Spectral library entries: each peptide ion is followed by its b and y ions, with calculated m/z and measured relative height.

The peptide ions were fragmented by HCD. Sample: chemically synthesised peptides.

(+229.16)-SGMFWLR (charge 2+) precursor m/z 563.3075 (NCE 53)
175.119 74 [y1]
288.203 9 [y2]
317.202 23 [b1]
374.224 86 [b2]
474.282 5 [y3]
505.264 100 [b3]
621.351 2 [y4]
652.333 22 [b4]
809.413 2 [y6]

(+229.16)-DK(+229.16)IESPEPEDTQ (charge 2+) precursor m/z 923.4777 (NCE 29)
147.076 13 [y1]
248.124 12 [y2]
345.197 23 [b1]
363.151 5 [y3]
492.194 1 [y4]
564.837 5 [b6^2]
589.246 62 [y5]
629.358 85 [b7^2]
677.885 13 [b8^2]
702.455 9 [b2]
742.406 32 [b9^2]
799.919 100 [b10^2]
815.342 10 [y7]
815.539 12 [b3]
850.443 24 [b11^2]
902.374 5 [y8]
944.582 31 [b4]
1031.614 27 [b5]
1128.667 2 [b6]
1257.709 53 [b7]
1483.804 3 [b9]
1501.758 3 [y11]
1598.831 4 [b10]

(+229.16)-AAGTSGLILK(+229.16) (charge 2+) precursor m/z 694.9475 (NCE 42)
301.207 79 [b1]
372.244 39 [b2]
376.276 84 [y1]
429.266 27 [b3]
489.360 69 [y2]
530.314 29 [b4]
602.444 35 [y3]
617.346 20 [b5]
674.367 73 [b6]
715.528 9 [y4]
772.549 19 [y5]
787.451 100 [b7]
859.581 18 [y6]
900.535 56 [b8]
960.629 8 [y7]
1013.619 18 [b9]
1017.651 16 [y8]
1088.688 17 [y9]

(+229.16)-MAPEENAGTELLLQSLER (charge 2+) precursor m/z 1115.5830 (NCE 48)
175.119 33 [y1]
304.162 5 [y2]
361.211 100 [b1]
417.246 4 [y3]
432.248 48 [b2]
504.278 9 [y4]
529.301 2 [b3]
632.336 7 [y5]
658.343 14 [b4]
745.420 5 [y6]
787.386 11 [b5]
858.504 6 [y7]
901.429 10 [b6]
971.588 8 [y8]
972.466 5 [b7]
1029.487 4 [b8]
1100.631 3 [y9]
1258.700 3 [y11]
1329.737 4 [y12]
1372.662 3 [b11]
1443.780 3 [y13]

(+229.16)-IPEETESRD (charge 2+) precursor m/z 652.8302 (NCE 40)
290.146 4 [y2]
343.254 100 [b1]
377.178 50 [y3]
506.221 4 [y4]
569.350 12 [b3]
607.268 18 [y5]
698.392 14 [b4]
736.311 18 [y6]
799.440 7 [b5]
865.353 7 [y7]
928.482 7 [b6]
962.406 82 [y8]

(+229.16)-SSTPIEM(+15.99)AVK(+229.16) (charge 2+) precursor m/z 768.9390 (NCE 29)
317.202 30 [b1]
376.276 72 [y1]
404.234 20 [b2]
475.344 19 [y2]
505.282 100 [b3]
516.802 8 [y7^2]
546.381 13 [y3]
693.417 20 [y4]
822.459 15 [y5]
844.461 23 [b6]
991.497 6 [b7]
1032.596 80 [y7]
1062.534 15 [b8]
1133.644 6 [y8]
1161.602 41 [b9]
1220.676 9 [y9]